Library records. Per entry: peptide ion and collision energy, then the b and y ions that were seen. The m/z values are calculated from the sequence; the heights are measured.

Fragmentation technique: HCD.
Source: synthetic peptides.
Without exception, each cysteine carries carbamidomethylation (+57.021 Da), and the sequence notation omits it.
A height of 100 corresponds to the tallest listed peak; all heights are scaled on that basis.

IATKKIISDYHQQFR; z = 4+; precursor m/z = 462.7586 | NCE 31
175.119,"7" (y1)
185.128,"15" (b2)
271.687,"1" (b5 2+)
286.176,"1" (b3)
289.656,"2" (y4 2+)
322.187,"7" (y2)
328.229,"1" (b6 2+)
358.185,"25" (y5 2+)
384.771,"1" (b7 2+)
398.528,"1" (y9 3+)
414.271,"1" (b4)
424.243,"1" (b11 3+)
439.717,"60" (y6 2+)
450.246,"16" (y3)
466.930,"1" (b12 3+)
478.921,"3" (y11 3+)
485.800,"3" (b9 2+)
497.230,"6" (y7 2+)
521.619,"15" (y12 3+)
540.747,"46" (y8 2+)
542.366,"10" (b5)
555.302,"31" (y13 3+)
558.638,"3" (b14 3+)
578.305,"40" (y4)
578.981,"100" (y14 3+)
597.289,"35" (y9 2+)
635.861,"1" (b11 2+)
653.831,"23" (y10 2+)
655.450,"6" (b6)
699.891,"1" (b12 2+)
715.363,"12" (y5)
717.878,"31" (y11 2+)
781.926,"4" (y12 2+)
878.427,"4" (y6)
993.454,"2" (y7)
1080.486,"8" (y8)
1193.570,"3" (y9)
1306.654,"1" (y10)

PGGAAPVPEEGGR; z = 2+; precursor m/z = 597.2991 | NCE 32
155.081,"6" (b2)
175.119,"1" (y1)
212.103,"15" (b3)
283.140,"33" (b4)
289.162,"4" (y3)
322.654,"1" (y6 2+)
354.177,"35" (b5)
372.188,"1" (y7 2+)
418.204,"3" (y4)
420.714,"1" (y8 2+)
451.230,"3" (b6)
456.233,"1" (y9 2+)
547.247,"1" (y5)
550.298,"4" (b7)
644.300,"29" (y6)
743.368,"4" (y7)
776.394,"1" (b9)
840.421,"100" (y8)
911.458,"18" (y9)
982.495,"3" (y10)
1039.517,"7" (y11)
1096.538,"12" (y12)

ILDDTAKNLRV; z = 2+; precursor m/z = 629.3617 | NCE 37
227.175,"13" (b2)
274.187,"5" (y2)
342.202,"6" (b3)
350.727,"3" (y6 2+)
387.271,"7" (y3)
401.251,"9" (y7 2+)
458.764,"14" (y8 2+)
501.314,"24" (y4)
516.278,"16" (y9 2+)
572.820,"20" (y10 2+)
629.409,"35" (y5)
700.446,"34" (y6)
801.494,"48" (y7)
916.521,"39" (y8)
1031.548,"100" (y9)
1144.632,"24" (y10)

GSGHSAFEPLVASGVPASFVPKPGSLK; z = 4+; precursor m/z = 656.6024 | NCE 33
147.113,"11" (y1)
260.197,"3" (y2)
339.141,"3" (b4)
387.164,"9" (b8 2+)
409.908,"4" (y12 3+)
426.173,"5" (b5)
435.691,"62" (b9 2+)
492.233,"18" (b10 2+)
497.210,"8" (b6)
501.303,"21" (y5)
530.313,"6" (y10 2+)
541.767,"12" (b11 2+)
577.285,"7" (b12 2+)
614.358,"100" (y12 2+)
644.279,"17" (b7)
663.893,"5" (y13 2+)
692.403,"9" (y14 2+)
726.451,"46" (y7)
733.412,"11" (y22 3+)
735.919,"12" (y15 2+)
762.423,"3" (y23 3+)
771.438,"19" (y16 2+)
773.321,"49" (b8)
820.972,"7" (y17 2+)
825.519,"9" (y8)
870.374,"5" (b9)
972.588,"6" (y9)
983.458,"34" (b10)
1059.620,"11" (y10)
1082.526,"5" (b11)
1130.657,"3" (y11)
1227.710,"31" (y12)

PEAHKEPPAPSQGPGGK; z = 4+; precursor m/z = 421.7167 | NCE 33
147.113,"9" (y1)
179.608,"15" (y4 2+)
204.134,"13" (y2)
227.103,"13" (b2)
261.156,"17" (y3)
282.150,"8" (b5 2+)
296.152,"17" (b8 3+)
298.140,"11" (b3)
346.672,"16" (b6 2+)
358.208,"43" (y4)
364.190,"19" (y8 2+)
395.198,"35" (b7 2+)
415.230,"77" (y5)
435.199,"14" (b4)
443.725,"11" (b8 2+)
479.243,"100" (b9 2+)
543.289,"14" (y6)
563.294,"12" (b5)
571.285,"8" (b11 2+)
630.321,"34" (y7)
692.336,"15" (b6)
727.373,"9" (y8)